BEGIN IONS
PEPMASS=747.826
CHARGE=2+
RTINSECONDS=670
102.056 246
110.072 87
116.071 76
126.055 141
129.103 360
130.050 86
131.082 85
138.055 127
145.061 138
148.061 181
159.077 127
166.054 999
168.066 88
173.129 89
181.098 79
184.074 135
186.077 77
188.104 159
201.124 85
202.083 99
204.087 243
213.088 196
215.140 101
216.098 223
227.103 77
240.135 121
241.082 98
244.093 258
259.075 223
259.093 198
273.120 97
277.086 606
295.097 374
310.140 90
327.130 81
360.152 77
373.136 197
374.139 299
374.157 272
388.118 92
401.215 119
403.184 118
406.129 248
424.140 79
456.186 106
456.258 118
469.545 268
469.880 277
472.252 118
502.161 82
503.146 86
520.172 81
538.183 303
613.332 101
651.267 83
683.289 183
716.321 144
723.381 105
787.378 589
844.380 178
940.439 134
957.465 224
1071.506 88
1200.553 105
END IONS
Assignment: NTEKNEQINEEM[Oxidation]
Estimated probability: 99%
Modified residues: oxidation on M12
Molecular formula: C58H95N17O27S
Theoretical neutral mass: 1493.6304 Da
Explained intensity: 40%
Bond coverage: 7 of 11
Protein match: Secretogranin-2 (Scg2, Q03517)
Taxon: Mus musculus
Residues whose order the peaks leave open: N1-T2, E3-E6
Ion assignments: y1 166.054, y2 295.097, y3 424.140, y4 538.183, y5 651.267, b2 216.098, b6 716.321, b7 844.380, b8 957.465, b9 1071.506, b10 1200.553, y2-H2O 277.086, y3-H2O 406.129, y4-H2O 520.172, b3-H2O 327.130, b8-NH3 940.439, a2 188.104, NEE internal 373.136, imm E 102.056

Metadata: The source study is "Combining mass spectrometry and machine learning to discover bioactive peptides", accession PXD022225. The sample comes from Mus musculus. Sample conditions: material: brain; strain: C57BL/KS; genotype: Lepr db/+; health: lean control; time: age 15 weeks. The experiment did not involve protease digestion of the sample. For these spectra the fragmentation method was HCD.